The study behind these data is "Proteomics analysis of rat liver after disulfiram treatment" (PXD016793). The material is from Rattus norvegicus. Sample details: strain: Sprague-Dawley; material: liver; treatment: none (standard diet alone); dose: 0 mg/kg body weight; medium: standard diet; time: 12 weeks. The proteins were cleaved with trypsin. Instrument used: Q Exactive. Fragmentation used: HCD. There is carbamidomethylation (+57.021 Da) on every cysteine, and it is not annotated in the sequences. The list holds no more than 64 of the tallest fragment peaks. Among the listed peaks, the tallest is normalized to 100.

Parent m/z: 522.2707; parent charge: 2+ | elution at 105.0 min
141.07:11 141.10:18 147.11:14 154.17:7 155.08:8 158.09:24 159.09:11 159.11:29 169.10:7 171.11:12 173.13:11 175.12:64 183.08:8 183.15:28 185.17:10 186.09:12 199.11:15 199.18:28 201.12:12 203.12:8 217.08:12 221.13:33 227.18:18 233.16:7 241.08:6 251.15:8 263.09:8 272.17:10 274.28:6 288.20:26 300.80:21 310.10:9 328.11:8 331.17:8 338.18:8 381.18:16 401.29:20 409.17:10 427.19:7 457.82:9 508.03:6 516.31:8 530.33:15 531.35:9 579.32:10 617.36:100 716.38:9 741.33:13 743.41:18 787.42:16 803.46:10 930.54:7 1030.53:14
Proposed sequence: [-17.0265]-QESVSELLR
Confidence: firm, 99%
PTMs: cyclisation to pyroglutamate on the N-terminus | Calculated mass: 1042.5295 Da | Error: -2.5 ppm | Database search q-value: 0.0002 | Species: Rattus norvegicus | Order not fixed by the main ion series: Q1-E2
Annotation: 175.12 -> y1; 288.20 -> y2; 401.29 -> y3; 530.33 -> y4; 617.36 -> y5; 803.46 -> y7; 241.08 -> b2; 328.11 -> b3; 427.19 -> b4; 158.09 -> y1-NH3; 310.10 -> b3-H2O; 409.17 -> b4-H2O